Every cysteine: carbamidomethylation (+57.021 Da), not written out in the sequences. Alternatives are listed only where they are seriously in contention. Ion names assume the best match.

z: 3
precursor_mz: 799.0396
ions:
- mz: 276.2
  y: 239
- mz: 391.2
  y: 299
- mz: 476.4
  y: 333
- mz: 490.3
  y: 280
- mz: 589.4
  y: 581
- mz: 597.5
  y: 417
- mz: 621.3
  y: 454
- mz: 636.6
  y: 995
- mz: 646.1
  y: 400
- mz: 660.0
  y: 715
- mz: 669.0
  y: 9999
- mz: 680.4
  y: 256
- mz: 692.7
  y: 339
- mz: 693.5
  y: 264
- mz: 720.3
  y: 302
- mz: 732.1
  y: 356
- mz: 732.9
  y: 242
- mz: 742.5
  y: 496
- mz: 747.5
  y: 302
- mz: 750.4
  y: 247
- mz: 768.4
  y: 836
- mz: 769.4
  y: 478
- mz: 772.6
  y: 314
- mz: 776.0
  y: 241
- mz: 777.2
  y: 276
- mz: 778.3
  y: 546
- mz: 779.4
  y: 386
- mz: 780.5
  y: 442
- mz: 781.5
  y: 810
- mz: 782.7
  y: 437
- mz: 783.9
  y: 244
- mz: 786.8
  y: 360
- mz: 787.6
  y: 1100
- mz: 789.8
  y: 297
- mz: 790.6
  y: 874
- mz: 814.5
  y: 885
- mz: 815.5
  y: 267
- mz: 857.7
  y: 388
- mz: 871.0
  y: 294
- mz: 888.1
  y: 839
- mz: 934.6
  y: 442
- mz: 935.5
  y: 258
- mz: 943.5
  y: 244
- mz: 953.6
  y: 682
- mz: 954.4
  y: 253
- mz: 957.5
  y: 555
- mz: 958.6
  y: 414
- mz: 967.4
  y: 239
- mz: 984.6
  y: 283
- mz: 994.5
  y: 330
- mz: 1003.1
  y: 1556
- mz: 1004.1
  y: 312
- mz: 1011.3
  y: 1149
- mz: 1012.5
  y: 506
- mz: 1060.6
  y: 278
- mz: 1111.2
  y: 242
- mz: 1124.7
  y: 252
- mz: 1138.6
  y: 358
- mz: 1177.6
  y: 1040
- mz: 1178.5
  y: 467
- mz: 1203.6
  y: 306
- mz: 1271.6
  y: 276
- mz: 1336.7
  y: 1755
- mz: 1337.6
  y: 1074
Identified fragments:
m/z 276.2: y2 +TR
m/z 391.2: y3 +D
m/z 490.3: y4 +V
m/z 621.3: y5 +M
m/z 768.4: y6 +F
m/z 1124.7: y9 +INE
m/z 871.0: y15++
m/z 957.5: b10
m/z 1271.6: b13 +ANE
m/z 636.6: b13++
m/z 814.5: b16++ +INE
m/z 888.1: b17++ +F
m/z 953.6: b18++ +M
m/z 1003.1: b19++ +V
m/z 669.0: b19+++
m/z 1060.6: b20++ +D
m/z 1111.2: b21++ +T
m/z 958.6: b10 iso1
Suggested sequence: VAGEGLQNGMANEINEFMVDTR 0.90
Modifications: none
Formula: C99H159N29O36S2
Calculated mass: 2394.0944 Da
Precursor mass error: +1.1 ppm
Intensity explained: 47%
Observed mass: 2394.097 Da
Residues the ladder does not order: V1-Q7, N8-M10, A11-E13, I14-E16

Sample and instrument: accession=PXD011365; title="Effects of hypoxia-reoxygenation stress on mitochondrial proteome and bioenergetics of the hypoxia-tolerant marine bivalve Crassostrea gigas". Sample from Magallana gigas. Recorded for this sample: material: gill mitochondria; extract: phosphoprotein-enriched mitochondrial proteins. The enzyme used for digestion was trypsin. Low-resolution MS/MS; allow 0.5 m/z on fragment masses.